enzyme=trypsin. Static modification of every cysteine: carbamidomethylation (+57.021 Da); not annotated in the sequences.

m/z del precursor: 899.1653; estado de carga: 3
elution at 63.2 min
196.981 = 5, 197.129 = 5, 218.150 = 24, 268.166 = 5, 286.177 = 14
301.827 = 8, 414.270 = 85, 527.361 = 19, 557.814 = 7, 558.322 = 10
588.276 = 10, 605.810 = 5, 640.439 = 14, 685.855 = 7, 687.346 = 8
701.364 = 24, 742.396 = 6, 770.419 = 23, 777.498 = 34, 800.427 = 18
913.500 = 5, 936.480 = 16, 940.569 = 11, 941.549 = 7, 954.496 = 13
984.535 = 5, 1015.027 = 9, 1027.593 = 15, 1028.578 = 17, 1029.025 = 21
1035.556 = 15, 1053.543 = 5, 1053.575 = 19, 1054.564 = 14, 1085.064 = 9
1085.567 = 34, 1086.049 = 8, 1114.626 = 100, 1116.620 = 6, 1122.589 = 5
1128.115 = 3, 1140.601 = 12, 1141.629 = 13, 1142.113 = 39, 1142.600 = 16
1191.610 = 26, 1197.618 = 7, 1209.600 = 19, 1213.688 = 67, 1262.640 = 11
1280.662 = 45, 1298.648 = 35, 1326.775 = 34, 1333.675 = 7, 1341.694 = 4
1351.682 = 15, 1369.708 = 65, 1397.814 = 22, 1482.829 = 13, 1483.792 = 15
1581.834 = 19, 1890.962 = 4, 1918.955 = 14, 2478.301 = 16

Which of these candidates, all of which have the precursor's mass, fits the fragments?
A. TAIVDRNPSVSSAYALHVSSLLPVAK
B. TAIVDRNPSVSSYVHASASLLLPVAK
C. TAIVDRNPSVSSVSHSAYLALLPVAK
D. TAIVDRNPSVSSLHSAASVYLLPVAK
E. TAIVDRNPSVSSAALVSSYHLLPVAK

Answer E: TAIVDRNPSVSSAALVSSYHLLPVAK. Matched b and y ion counts: 14 for A, 12 for B, 13 for C, 12 for D and 24 for E.

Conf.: very high
Interpreted peaks:
  197.129 int(PV)
  218.150 y2
  268.166 b3-H2O
  286.177 b3
  414.270 y4
  527.361 y5
  557.814 y10 2+
  605.810 b12-NH3 2+
  640.439 y6
  770.419 b7
  777.498 y7
  936.480 b9-H2O
  940.569 y8
  954.496 b9
  1027.593 y9
  1035.556 b10-H2O
  1053.575 b10
  1085.064 b21 2+
  1114.626 y10
  1122.589 b11-H2O
  1140.601 b11
  1141.629 b22 2+
  1209.600 b12-H2O
  1213.688 y11
  1280.662 b13-H2O
  1298.648 b13
  1326.775 y12
  1351.682 b14-H2O
  1369.708 b14
  1397.814 y13
  1581.834 b16
  1918.955 b19
  2478.301 b24